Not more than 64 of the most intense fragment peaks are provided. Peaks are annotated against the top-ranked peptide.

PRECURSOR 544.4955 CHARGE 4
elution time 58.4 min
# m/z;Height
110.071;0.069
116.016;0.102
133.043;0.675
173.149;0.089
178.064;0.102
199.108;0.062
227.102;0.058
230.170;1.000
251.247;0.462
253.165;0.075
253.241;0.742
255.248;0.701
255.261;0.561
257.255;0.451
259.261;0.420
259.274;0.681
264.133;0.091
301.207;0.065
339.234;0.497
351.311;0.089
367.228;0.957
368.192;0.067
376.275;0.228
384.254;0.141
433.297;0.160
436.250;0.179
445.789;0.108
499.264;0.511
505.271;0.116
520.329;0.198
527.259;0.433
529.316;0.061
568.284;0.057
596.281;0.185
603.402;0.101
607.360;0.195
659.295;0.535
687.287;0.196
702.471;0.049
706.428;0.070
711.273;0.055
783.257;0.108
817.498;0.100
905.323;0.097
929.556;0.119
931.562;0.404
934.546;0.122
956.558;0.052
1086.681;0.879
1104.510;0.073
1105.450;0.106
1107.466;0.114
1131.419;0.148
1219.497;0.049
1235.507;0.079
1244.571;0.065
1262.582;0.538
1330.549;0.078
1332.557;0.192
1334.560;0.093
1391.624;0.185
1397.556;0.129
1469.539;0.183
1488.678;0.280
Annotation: y1 (376.28); y2 (433.30); y3 (520.33); y4 (607.36); y5 (706.43); y8 (1104.51); y10 (1262.58); y11 (1391.62); y12 (1488.68); b1 (367.23); b2 (527.26); b2(2+) (264.13); b3 (687.29); b10 (1469.54); y10-H2O (1244.57); a1 (339.23); a2 (499.26); a3 (659.30); Imm-H (110.07); Imm-C(cam) (133.04); whole tag (230.17)
Candidate: (tmt)-HC(cam)C(cam)PEGTTC(cam)DVSSGK(tmt), carrying a sodium ion in place of a proton (+21.982 Da) at an undetermined site (highly likely, 90%)
Observed mass: 2173.953 Da

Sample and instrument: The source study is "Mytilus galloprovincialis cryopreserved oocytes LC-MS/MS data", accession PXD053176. This sample is of Mytilus galloprovincialis origin. Experimental condition: material: oocytes; multiplexed conditions: seawater control, DMSO 1.5 M, ethylene glycol 1.5 M, each cryoprotectant with flash freezing or monitored slow freezing; fraction: 3. The enzyme used for digestion was trypsin. Data acquired on LTQ Orbitrap Elite.